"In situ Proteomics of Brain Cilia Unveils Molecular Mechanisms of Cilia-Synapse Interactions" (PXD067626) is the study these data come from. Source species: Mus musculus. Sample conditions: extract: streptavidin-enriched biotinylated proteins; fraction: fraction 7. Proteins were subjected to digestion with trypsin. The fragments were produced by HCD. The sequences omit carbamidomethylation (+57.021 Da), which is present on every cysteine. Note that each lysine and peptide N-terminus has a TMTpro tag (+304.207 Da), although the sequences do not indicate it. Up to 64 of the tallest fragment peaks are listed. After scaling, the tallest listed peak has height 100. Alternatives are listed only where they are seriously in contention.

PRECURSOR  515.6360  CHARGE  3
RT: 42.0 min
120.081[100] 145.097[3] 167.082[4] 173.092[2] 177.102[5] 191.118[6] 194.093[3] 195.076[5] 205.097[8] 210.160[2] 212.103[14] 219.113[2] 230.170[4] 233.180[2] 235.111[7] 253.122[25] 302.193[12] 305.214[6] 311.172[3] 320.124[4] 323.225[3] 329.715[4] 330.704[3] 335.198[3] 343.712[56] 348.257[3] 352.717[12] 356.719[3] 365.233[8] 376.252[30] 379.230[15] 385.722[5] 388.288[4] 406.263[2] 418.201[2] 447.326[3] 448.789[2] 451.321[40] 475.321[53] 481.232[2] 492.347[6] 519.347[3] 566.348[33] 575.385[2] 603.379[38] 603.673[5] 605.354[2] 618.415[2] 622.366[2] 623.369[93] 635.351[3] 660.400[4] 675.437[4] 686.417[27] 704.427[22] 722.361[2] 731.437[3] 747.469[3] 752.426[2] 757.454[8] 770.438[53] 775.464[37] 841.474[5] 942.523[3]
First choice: AVQTAFGDK
Confidence: confident, 99%
Runners-up: none close
Modifications: only the fixed ones
Calculated monoisotopic mass: 1543.8855 Da
Precursor error: +0.4 ppm
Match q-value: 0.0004
Taxon: Mus musculus
Peptide ends: one end was not made by the enzyme
Order not shown by the fragments: none
Peak identities:
- immonium F, 120.081
- internal TA-CO, 145.097
- internal TA, 173.092
- internal FG-CO, 177.102
- internal AF-CO, 191.118
- internal FG, 205.097
- internal AF, 219.113
- whole tag, 305.214
- internal FGD, 320.124
- a1, 348.257
- b1, 376.252
- y4^2+, 385.722
- a2, 447.326
- y1, 451.321
- b2, 475.321
- y2, 566.348
- a3, 575.385
- b3, 603.379
- y3-H2O, 605.354
- y3, 623.369
- b4-H2O, 686.417
- b4, 704.427
- a5, 747.469
- y4-H2O, 752.426
- b5-H2O, 757.454
- y4, 770.438
- b5, 775.464
- y5, 841.474
- y6, 942.523